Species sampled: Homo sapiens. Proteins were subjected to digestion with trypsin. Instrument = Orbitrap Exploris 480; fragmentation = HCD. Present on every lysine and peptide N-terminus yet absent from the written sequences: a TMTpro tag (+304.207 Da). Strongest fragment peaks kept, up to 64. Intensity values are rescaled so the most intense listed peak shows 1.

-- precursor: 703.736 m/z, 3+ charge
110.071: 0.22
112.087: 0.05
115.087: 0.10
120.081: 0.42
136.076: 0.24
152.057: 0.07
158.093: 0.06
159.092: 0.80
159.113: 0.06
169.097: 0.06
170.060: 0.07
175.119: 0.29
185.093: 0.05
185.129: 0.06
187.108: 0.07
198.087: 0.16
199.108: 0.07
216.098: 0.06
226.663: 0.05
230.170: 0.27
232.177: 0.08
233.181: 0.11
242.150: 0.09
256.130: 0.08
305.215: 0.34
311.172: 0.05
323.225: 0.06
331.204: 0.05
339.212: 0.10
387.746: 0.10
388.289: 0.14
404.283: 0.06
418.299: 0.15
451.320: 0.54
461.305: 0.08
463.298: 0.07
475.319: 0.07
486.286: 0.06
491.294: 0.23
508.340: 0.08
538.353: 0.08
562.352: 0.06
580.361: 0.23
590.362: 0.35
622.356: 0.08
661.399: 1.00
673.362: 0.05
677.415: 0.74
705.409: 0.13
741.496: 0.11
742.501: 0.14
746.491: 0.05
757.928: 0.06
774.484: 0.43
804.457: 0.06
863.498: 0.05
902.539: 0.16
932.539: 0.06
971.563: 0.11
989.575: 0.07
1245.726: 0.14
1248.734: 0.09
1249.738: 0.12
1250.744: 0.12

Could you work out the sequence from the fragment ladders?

The 3+ precursor ion, m/z 703.736, has neutral mass 2108.186 Da.

y-ion ladder, read starting at the C-terminus, from H2O plus a proton (19.018):
y1 451.320: +432.302 = K(+304.21)
y2 580.361: +129.041 = E
y3 677.415: +97.054 = P
y4 863.498: +186.083 = W
End of the y ladder to MH+: 1245.70 = an unread stretch

Series: b; read from: N-terminus; start: a proton (1.007):
b1 491.294: +490.287 = W with the terminal +304.21
b2 590.362: +99.068 = V
b3 661.399: +71.037 = A
b4 774.484: +113.085 = L/I
b5 902.539: +128.055 = Q
b6 989.575: +87.036 = S

b 989.575 plus y 863.498 differs from the neutral mass plus two protons by 257.13 = possibly A + W

What the steps support is WVALQS<257.13>WPEK; they leave the rest open. L = Leu or Ile.

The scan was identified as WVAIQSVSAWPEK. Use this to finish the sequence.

257.13 = VSA (calculated 257.138)
Peptide mass: 2108.192 Da (calculated).

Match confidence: 0.99
Identified fragments:
- 159.092: Imm-W
- 159.113: internal-SV-CO
- 169.097: internal-SV-H2O
- 185.129: internal-AI
- 187.108: internal-SV
- 198.087: internal-QS-H2O
- 216.098: internal-QS
- 242.150: internal-IQ
- 305.215: whole tag
- 339.212: y3++
- 451.320: y1
- 463.298: a1
- 491.294: b1
- 562.352: y2-H2O
- 580.361: y2
- 590.362: b2
- 661.399: b3
- 677.415: y3
- 746.491: a4
- 774.484: b4
- 863.498: y4
- 902.539: b5
- 971.563: b6-H2O
- 989.575: b6